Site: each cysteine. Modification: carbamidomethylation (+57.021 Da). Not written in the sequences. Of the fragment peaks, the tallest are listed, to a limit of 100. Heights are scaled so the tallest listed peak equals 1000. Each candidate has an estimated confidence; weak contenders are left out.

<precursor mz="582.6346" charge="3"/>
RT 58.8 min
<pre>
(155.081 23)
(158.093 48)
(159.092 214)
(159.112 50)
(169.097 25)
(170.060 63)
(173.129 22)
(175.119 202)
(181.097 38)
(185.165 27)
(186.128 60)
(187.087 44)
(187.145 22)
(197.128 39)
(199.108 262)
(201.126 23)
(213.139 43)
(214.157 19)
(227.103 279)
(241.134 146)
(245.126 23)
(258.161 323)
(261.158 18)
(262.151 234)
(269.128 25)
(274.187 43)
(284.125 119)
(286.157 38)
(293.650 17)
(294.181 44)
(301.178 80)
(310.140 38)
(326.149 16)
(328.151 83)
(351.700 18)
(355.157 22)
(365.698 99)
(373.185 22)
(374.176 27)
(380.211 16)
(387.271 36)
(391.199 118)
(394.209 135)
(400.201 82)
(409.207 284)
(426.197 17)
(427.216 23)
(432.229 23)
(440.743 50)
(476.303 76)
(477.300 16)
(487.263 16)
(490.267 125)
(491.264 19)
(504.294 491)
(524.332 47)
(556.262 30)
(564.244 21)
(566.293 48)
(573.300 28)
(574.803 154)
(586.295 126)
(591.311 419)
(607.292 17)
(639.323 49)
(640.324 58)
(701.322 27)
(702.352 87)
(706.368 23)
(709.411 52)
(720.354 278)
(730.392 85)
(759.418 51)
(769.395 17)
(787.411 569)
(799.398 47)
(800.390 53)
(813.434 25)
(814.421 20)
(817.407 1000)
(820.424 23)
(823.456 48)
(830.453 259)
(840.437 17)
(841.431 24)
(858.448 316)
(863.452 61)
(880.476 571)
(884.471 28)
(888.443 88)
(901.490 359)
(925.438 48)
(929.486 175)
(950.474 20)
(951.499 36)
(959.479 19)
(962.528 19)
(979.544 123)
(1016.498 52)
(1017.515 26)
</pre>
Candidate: RYALPEGAAPETVESR
Chance of being right: 0.99
Modifications: none | Molecular formula: C75H120N22O26 | Theoretical neutral mass: 1744.8744 Da | Precursor error: +4.3 ppm | Backbone bonds with an ion: 11 of 15 | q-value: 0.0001 | Observed mass: 1744.882 Da
Peak assignments: 158.093 [y1-NH3], 169.097 [int(AP)], 173.129 [int(TV-CO)], 175.119 [y1], 199.108 [int(PE-CO)], 201.126 [int(TV)], 227.103 [int(PE)], 245.126 [y2-NH3], 262.151 [y2], 284.125 [int(PEG)], 301.178 [b5^2], 310.140 [int(PET-H2O)], 328.151 [int(PET)], 365.698 [b6^2], 373.185 [y3-H2O], 394.209 [b7^2], 400.201 [y7-H2O^2], 409.207 [y7^2], 426.197 [int(PEGAA)], 427.216 [int(PETV)], 476.303 [a4], 487.263 [b4-NH3], 490.267 [y4], 504.294 [b4], 556.262 [int(PETVE)], 573.300 [y5-H2O], 591.311 [y5], 720.354 [y6], 730.392 [b6], 759.418 [a7], 769.395 [b7-H2O], 787.411 [b7], 799.398 [y7-H2O], 817.407 [y7], 830.453 [a8], 840.437 [b8-H2O], 858.448 [b8], 888.443 [y8], 901.490 [a9], 929.486 [b9], 959.479 [y9], 1016.498 [y10]

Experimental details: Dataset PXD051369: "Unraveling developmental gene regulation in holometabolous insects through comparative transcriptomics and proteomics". The specimen is from Bombyx mori. Recorded for this sample: material: whole animal; time: egg, freshly laid (white); stage: egg. Protease for the digest: trypsin. Precursors were fragmented using HCD; instrument: Orbitrap Exploris 480.